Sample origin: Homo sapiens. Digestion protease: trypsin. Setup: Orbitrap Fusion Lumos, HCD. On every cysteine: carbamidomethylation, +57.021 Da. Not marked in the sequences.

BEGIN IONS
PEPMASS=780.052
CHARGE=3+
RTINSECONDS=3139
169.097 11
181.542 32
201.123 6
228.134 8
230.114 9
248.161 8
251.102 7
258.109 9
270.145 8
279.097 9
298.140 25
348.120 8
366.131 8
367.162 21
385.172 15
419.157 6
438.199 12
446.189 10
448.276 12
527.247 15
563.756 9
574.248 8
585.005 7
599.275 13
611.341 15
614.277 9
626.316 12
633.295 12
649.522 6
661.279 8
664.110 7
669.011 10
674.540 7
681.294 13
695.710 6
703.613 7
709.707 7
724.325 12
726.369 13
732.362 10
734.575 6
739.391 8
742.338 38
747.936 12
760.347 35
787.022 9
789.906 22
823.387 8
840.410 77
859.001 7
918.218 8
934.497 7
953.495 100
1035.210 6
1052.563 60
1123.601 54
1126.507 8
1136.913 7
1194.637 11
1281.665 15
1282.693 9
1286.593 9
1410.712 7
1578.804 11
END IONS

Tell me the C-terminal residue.
K, lysine.

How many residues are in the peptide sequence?
Peptide length = 22 residues.

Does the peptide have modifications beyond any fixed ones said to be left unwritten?
Nope.

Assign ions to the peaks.
248.161,y2
448.276,y4
611.341,y5
726.369,y6
840.410,y7
953.495,y8
1052.563,y9
1123.601,y10
1194.637,y11
1281.665,y12
1410.712,y13
1578.804,y15
789.906,y15^2
446.189,b4
574.248,b5
661.279,b6
760.347,b7
1286.593,b13
823.387,y7-NH3
742.338,b7-H2O
1126.507,b11-H2O
169.097,internal PA
201.123,internal SL
228.134,internal LN
230.114,internal TQ
251.102,internal YS
258.109,internal QE
279.097,internal DY
298.140,internal PAE
348.120,internal DYS-H2O
366.131,internal DYS
385.172,internal PAES
527.247,internal PAESAA

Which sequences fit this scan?
  STQEQSVPAESAAVLNDYSLTK | very high